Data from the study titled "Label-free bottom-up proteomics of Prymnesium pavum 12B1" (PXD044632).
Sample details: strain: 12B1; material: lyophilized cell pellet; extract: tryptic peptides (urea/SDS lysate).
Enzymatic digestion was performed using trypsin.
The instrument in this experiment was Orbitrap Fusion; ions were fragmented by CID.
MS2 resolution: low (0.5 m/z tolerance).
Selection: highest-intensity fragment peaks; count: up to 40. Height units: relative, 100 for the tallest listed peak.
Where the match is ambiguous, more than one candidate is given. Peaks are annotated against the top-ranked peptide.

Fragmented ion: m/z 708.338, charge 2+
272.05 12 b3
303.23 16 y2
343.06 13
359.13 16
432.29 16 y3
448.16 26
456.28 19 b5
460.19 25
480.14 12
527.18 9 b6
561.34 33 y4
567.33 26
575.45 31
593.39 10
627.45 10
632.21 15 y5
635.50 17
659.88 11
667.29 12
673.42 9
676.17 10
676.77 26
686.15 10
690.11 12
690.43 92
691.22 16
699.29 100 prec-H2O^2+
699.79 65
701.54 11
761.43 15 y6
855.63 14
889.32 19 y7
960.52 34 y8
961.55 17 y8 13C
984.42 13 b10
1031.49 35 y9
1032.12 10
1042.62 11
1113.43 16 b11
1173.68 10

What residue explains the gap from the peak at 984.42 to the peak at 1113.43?
The distance between the peaks is 129.01, which fits the residue mass of glutamate (E), 129.04.

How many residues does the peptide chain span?
Peptide length = 13 residues.

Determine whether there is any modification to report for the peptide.
The answer is no.

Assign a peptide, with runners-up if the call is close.
EAALAAQEAEEQR [99%]

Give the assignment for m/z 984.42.
The ion observed at m/z 984.42 is b10. It represents the first 10 residues (EAALAAQEAE), charge 1+.